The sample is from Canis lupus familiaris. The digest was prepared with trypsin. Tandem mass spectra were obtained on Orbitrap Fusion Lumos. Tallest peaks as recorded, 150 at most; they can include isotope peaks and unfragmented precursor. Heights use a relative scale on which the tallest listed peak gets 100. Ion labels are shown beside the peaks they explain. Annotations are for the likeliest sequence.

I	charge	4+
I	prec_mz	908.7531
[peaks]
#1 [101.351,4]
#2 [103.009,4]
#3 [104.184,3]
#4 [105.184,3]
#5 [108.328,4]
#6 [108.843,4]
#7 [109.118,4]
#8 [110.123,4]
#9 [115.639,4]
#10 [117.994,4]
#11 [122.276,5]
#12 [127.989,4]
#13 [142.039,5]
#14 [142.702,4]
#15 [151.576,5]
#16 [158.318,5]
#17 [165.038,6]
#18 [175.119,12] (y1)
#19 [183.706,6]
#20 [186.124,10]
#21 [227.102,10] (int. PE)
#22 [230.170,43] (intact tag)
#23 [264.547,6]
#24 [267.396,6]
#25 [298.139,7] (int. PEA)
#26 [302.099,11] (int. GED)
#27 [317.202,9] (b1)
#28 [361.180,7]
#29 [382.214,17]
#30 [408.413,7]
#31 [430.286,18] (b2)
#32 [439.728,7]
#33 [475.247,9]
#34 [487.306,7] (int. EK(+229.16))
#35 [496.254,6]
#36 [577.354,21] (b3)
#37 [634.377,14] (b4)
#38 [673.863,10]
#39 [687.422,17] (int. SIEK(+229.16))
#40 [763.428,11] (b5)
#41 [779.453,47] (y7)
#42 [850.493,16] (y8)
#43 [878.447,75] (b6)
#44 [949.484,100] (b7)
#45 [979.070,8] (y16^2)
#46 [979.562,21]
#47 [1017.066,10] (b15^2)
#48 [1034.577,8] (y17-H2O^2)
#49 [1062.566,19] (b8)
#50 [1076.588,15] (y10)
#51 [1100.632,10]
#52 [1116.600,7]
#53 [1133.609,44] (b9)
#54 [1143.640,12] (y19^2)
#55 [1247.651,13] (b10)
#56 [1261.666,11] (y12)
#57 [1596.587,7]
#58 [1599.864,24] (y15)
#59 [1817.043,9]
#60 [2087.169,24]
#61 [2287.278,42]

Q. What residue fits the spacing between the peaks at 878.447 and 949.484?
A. The observed gap, 71.037, agrees with the residue mass of alanine (A), 71.037.

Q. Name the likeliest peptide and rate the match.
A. (+229.16)-SIFGEDALANVSIEK(+229.16)PIQQGPEAPVTGHIR (prob. 99%)

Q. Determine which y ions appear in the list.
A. y1, y7, y8, y10, y12, y15, y16 and y19.